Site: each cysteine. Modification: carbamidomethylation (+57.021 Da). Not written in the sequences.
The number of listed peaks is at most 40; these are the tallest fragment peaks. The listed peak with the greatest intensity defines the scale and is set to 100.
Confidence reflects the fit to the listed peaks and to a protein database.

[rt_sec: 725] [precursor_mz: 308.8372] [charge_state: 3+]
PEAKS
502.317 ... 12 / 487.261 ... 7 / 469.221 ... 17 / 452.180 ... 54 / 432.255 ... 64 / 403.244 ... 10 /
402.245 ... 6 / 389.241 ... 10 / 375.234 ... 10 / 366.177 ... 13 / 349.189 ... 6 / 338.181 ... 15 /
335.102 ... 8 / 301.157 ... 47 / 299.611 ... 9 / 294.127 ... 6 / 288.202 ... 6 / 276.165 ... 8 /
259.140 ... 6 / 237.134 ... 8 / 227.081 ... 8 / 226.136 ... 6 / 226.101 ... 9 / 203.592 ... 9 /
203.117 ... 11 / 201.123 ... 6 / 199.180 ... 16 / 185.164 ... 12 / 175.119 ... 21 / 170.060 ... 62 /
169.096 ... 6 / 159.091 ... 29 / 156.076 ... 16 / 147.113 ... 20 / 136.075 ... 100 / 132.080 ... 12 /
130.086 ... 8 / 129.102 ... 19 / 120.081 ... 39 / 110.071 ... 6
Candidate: VHEIPAMK (0.90)
Formula: C41H69N11O11S; Theoretical neutral mass: 923.4899 Da; Cleavages seen: 4 of 7; Observed mass: 923.490 Da; Order taken from the database: V1-H2, I4-P5, A6-M7
Peak identities: 147.113 = y1, 349.189 = y3, 237.134 = b2, 366.177 = b3, 129.102 = y1-18, 130.086 = y1-17, 338.181 = a3, 110.071 = imm H

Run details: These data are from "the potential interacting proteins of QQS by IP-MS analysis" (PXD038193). The sample derives from Arabidopsis thaliana. The sample: material: anthers; time: flower stage 12-15; genotype: QQS overexpression (35S:QQS-Flag); extract: anti-FLAG immunoprecipitation. The digest was prepared with trypsin. Precursors were fragmented using HCD; instrument: LTQ.